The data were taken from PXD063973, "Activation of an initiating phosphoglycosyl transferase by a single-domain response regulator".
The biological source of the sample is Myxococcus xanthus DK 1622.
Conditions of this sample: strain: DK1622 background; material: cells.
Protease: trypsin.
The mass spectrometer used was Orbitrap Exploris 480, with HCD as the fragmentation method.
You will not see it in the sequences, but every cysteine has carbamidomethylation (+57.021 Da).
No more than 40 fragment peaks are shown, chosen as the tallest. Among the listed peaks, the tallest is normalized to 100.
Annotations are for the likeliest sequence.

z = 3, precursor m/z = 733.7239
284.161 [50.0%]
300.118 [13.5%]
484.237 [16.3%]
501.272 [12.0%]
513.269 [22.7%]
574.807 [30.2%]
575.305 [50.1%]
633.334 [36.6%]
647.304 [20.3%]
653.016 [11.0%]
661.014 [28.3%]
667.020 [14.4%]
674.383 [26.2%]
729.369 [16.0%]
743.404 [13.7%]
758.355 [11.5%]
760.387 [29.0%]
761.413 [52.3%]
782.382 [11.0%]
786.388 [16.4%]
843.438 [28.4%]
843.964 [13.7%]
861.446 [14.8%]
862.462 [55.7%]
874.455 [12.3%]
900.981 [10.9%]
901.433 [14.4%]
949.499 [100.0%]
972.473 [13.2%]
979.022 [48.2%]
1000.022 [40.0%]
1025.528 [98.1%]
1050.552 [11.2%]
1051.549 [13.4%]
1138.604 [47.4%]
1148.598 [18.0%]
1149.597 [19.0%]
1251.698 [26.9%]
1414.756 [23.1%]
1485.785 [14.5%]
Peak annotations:
* 674.383 = y7
* 761.413 = y8 +S
* 862.462 = y9 +T
* 1025.528 = y10 +Y
* 513.269 = y10²⁺
* 1138.604 = y11 +I
* 1251.698 = y12 +L
* 1414.756 = y13 +Y
* 1485.785 = y14 +A
* 743.404 = y14²⁺
* 900.981 = y17²⁺ +DSL
* 949.499 = y18²⁺ +P
* 633.334 = y18³⁺
* 1000.022 = y19²⁺ +T
* 667.020 = y19³⁺
* 1050.552 = y20²⁺ +T
* 284.161 = b3-H2O
* 300.118 = internal PDS
* 484.237 = internal PDSLA
* 647.304 = internal PDSLAY
Leading candidate: VTTPDSLAYLIYTSGSTGKPK
Assignment confidence: 0.99
Other possibilities: -
Calculated monoisotopic mass: 2198.1471 Da
Mass error: +1.3 ppm
Intensity explained: 63%
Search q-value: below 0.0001
Precursor neutral mass: 2198.150 Da
Residues the ladder does not order: D5-L7, G15-K21